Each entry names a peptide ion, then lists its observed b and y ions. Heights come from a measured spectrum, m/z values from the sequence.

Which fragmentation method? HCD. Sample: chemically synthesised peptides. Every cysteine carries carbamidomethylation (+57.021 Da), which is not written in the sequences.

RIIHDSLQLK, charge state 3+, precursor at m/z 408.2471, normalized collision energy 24
147.113 33 y(1)
260.197 18 y(2)
260.671 73 b(4)^2+
270.192 7 b(2)
318.185 69 b(5)^2+
361.701 42 b(6)^2+
383.277 94 b(3)
388.255 7 y(3)
418.243 24 b(7)^2+
420.732 20 y(7)^2+
482.272 100 b(8)^2+
501.340 13 y(4)
520.335 9 b(4)
538.814 12 b(9)^2+
588.372 49 y(5)
635.362 4 b(5)
703.398 86 y(6)
722.394 3 b(6)
835.478 21 b(7)
840.457 4 y(7)
963.537 9 b(8)

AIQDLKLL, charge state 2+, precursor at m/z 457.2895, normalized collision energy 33
132.102 52 y(1)
185.128 93 b(2)
243.686 3 y(4)^2+
245.186 37 y(2)
313.187 14 b(3)
365.229 10 y(6)^2+
373.281 100 y(3)
421.771 7 y(7)^2+
428.214 32 b(4)
486.365 51 y(4)
541.298 14 b(5)
601.392 46 y(5)
669.393 4 b(6)
729.451 70 y(6)
782.477 14 b(7)

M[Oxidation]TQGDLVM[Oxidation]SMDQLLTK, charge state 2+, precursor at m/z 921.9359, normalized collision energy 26
147.113 14 y(1)
248.160 45 y(2)
249.090 27 b(2)
361.245 37 y(3)
377.149 36 b(3)
434.170 5 b(4)
474.329 17 y(4)
549.197 27 b(5)
602.387 19 y(5)
662.281 18 b(6)
717.414 20 y(6)
761.350 19 b(7)
797.894 21 y(14)^2+
848.455 17 y(7)
908.385 5 b(8)
935.487 53 y(8)
1082.522 100 y(9)
1181.590 50 y(10)
1294.675 23 y(11)
1409.701 5 y(12)
1466.723 30 y(13)
1594.781 4 y(14)

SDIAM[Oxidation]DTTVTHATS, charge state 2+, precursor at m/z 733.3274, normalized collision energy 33
203.066 17 b(2)
207.098 16 y(2)
278.135 5 y(3)
316.150 100 b(3)
387.187 49 b(4)
415.194 81 y(4)
516.241 88 y(5)
534.223 13 b(5)
540.237 8 y(10)^2+
575.756 8 y(11)^2+
594.764 12 b(11)^2+
615.310 25 y(6)
630.282 7 b(12)^2+
716.357 47 y(7)
817.405 54 y(8)
932.432 84 y(9)
1079.467 44 y(10)
1150.505 22 y(11)

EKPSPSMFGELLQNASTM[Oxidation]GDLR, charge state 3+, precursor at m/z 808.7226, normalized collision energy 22
288.203 25 y(2)
460.251 25 y(4)
554.756 25 y(10)^2+
607.287 12 y(5)
708.334 25 y(6)
722.861 25 b(13)^2+
779.882 12 b(14)^2+
795.367 100 y(7)
815.401 25 b(15)^2+
866.404 38 y(8)
980.447 50 y(9)
1084.012 12 y(20)^2+
1108.505 38 y(10)
1203.571 12 b(11)

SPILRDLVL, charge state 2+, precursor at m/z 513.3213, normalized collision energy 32
132.102 36 y(1)
185.092 21 b(2)
231.170 12 y(2)
298.176 18 b(3)
341.698 28 b(6)^2+
398.240 13 b(7)^2+
411.260 3 b(4)
447.774 4 b(8)^2+
469.805 11 y(8)^2+
567.361 5 b(5)
615.382 17 y(5)
682.388 42 b(6)
728.466 58 y(6)
795.472 100 b(7)
841.551 61 y(7)
894.541 44 b(8)
938.603 6 y(8)

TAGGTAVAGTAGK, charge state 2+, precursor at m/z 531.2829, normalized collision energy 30
173.092 64 b(2)
204.134 6 y(2)
230.114 11 b(3)
275.171 7 y(3)
287.135 11 b(4)
433.241 17 y(5)
504.278 38 y(6)
603.346 26 y(7)
674.383 37 y(8)
775.431 16 y(9)
832.452 13 y(10)
889.474 100 y(11)

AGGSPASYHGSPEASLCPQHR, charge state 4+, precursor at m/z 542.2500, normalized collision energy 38
129.066 24 b(2)
175.119 19 y(1)
186.087 12 b(3)
269.148 13 y(4)^2+
273.119 5 b(4)
312.178 9 y(2)
349.164 9 y(5)^2+
440.236 7 y(3)
449.222 1 y(7)^2+
484.740 1 y(8)^2+
537.289 100 y(4)
597.788 4 y(10)^2+
697.320 46 y(5)
738.344 3 y(13)^2+
810.404 16 y(6)
863.878 1 b(18)^2+
897.436 17 y(7)
947.437 3 y(17)^2+
968.473 10 y(8)
1097.516 3 y(9)
1194.568 7 y(10)
1338.622 5 y(12)

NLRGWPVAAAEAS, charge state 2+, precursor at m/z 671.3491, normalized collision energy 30
106.050 10 y(1)
177.087 19 y(2)
228.134 2 b(2)
306.130 4 y(3)
362.698 12 b(6)^2+
377.167 3 y(4)
384.235 4 b(3)
412.232 17 b(7)^2+
441.257 1 b(4)
447.751 71 b(8)^2+
483.269 100 b(9)^2+
518.788 36 b(10)^2+
583.309 7 b(11)^2+
627.336 27 b(5)
715.362 3 y(8)
724.389 2 b(6)
823.457 29 b(7)
894.494 38 b(8)
965.532 34 b(9)
1036.569 26 b(10)
1165.611 15 b(11)

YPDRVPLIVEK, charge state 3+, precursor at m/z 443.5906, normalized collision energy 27
147.113 6 y(1)
266.629 1 b(4)^2+
276.155 6 y(2)
316.164 2 b(5)^2+
349.726 3 y(6)^2+
364.690 3 b(6)^2+
375.224 7 y(3)
421.232 2 b(7)^2+
477.311 4 y(8)^2+
488.308 7 y(4)
532.251 1 b(4)
534.824 13 y(9)^2+
583.351 100 y(10)^2+
601.392 2 y(5)
631.320 4 b(5)
698.445 3 y(6)
841.457 2 b(7)
954.541 1 b(8)

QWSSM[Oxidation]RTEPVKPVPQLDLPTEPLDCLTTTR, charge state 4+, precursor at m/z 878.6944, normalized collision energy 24
175.119 6 y(1)
377.214 6 y(3)
478.262 12 y(4)
538.774 56 y(9)^2+
666.003 19 b(17)^3+
702.345 94 y(12)^2+
703.698 19 b(18)^3+
751.377 19 y(6)
758.887 6 y(13)^2+
866.404 25 y(7)
884.446 6 b(15)^2+
940.988 12 b(16)^2+
979.488 12 y(8)
998.501 38 b(17)^2+
1022.436 12 b(8)
1055.043 75 b(18)^2+
1076.541 100 y(9)
1154.094 6 b(20)^2+
1205.583 12 y(10)
1218.615 25 b(21)^2+
1306.631 12 y(11)
1403.683 38 y(12)

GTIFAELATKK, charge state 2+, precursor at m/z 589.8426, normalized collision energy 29
147.113 8 y(1)
159.076 8 b(2)
272.160 15 b(3)
275.208 5 y(2)
376.255 9 y(3)
380.732 1 y(7)^2+
419.229 6 b(4)
447.293 12 y(4)
454.266 34 y(8)^2+
490.266 3 b(5)
510.808 49 y(9)^2+
560.377 16 y(5)
619.309 3 b(6)
689.419 31 y(6)
732.393 2 b(7)
760.456 75 y(7)
803.430 2 b(8)
907.525 100 y(8)
1020.609 13 y(9)

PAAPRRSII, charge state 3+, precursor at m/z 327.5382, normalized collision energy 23
132.102 1 y(1)
169.097 2 b(2)
371.240 2 y(6)^2+
406.759 17 y(7)^2+
442.277 100 y(8)^2+